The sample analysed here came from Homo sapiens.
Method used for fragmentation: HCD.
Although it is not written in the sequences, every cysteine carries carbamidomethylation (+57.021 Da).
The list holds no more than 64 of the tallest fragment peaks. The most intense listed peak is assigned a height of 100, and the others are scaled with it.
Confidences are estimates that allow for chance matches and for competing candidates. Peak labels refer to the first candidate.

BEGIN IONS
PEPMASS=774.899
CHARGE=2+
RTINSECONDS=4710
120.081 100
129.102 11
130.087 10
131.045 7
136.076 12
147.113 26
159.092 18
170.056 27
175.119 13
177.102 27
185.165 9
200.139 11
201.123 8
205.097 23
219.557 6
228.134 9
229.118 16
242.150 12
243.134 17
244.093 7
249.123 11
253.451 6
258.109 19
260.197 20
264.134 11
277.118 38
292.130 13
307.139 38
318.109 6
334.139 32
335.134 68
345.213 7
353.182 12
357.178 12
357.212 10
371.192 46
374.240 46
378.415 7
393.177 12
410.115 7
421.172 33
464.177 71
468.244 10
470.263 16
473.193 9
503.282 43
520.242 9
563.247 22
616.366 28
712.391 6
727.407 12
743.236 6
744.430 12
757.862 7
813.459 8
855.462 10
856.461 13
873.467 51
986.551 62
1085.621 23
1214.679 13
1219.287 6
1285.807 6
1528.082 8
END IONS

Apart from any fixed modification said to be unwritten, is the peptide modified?
Yes. On the peptide: carbamylation on the N-terminus.

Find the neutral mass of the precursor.
1547.783 Da, obtained as 2 × (m/z − 1.00728).

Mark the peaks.
147.11 y_1 +K
260.20 y_2 +L
374.24 y_3 +N
503.28 y_4 +E
616.37 y_5 +I
744.43 y_6 +Q
873.47 y_7 +E
986.55 y_8 +I
1085.62 y_9 +V
131.05 b_1 +(carb)-S
335.13 b_3 +GF
464.18 b_4 +E
563.25 b_5 +V
129.10 y_1-H2O
130.09 y_1-NH3
357.21 y_3-NH3
855.46 y_7-H2O
170.06 b_2-H2O
307.14 a_3
177.10 internal GF-CO
200.14 internal NL-CO
201.12 internal EV-CO
205.10 internal GF
228.13 internal NL
229.12 internal EV
242.15 internal QI
243.13 internal IE
244.09 internal EN
249.12 internal FE-CO
258.11 internal EQ
277.12 internal FE
334.14 internal GFE
353.18 internal IEQ-H2O
357.18 internal IEN
371.19 internal IEQ
470.26 internal VIEQ
120.08 F immonium

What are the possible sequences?
(carb)-SGFEVIEQIENLK
Reliability: 99%

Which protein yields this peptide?
NK-tumor recognition protein (NKTR, P30414), residues 145 to 157.

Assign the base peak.
At m/z 120.081 the ion is F immonium, which denotes the immonium ion of phenylalanine.

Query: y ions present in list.
y1, y2, y3, y4, y5, y6, y7, y8 and y9.

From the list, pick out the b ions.
b1, b3, b4 and b5.